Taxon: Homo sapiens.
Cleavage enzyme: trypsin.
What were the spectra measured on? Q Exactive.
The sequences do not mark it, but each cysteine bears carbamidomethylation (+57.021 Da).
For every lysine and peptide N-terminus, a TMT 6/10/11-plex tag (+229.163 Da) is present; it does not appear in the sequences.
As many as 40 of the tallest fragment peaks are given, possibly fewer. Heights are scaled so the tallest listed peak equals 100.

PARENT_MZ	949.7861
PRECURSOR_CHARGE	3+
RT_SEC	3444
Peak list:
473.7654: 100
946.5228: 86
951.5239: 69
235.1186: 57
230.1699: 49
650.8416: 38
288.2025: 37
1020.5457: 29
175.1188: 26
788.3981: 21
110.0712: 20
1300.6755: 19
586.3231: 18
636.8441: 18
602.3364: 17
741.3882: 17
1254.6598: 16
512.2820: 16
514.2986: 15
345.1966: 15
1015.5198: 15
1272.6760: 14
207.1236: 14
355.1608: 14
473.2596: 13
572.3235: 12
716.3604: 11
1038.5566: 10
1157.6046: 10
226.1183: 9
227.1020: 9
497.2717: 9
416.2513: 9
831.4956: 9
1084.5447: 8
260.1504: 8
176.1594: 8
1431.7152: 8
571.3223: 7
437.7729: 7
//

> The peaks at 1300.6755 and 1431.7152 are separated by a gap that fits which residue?
The peaks are 131.0397 apart, matching methionine (M) with residue mass 131.0405.

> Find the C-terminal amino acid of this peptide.
R, arginine.

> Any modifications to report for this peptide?
Yes, the peptide has phosphorylation on S11 and oxidation on M16.

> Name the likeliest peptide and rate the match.
#1 DKEDPQEMPHS[Phospho]PLGSM[Oxidation]PEIR: 0.99

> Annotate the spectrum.
H immonium at 110.0712, y1 at 175.1188, PH-28 internal at 207.1236, PQ internal at 226.1183, PE internal at 227.1020, cleaved tag at 230.1699, PH internal at 235.1186, y2 at 288.2025, b1 at 345.1966, PQE internal at 355.1608, b3(2+) at 416.2513, b4(2+) at 473.7654, y4-17 at 497.2717, y4 at 514.2986, b6(2+) at 586.3231, KED internal at 602.3364, b7(2+) at 650.8416, b8(2+) at 716.3604, y7-64 at 741.3882, b3 at 831.4956, b4 at 946.5228, y9-64 at 951.5239, y9 at 1015.5198, y10-98 at 1084.5447, a7 at 1272.6760, b7 at 1300.6755, b8 at 1431.7152

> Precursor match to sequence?
Theoretical m/z = 949.7868, thus error = -0.7 ppm.

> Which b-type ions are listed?
b1, b3, b4, b6, b7 and b8.

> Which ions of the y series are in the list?
y1, y2, y4 and y9.

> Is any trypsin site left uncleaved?
Total missed: 1 (after K2).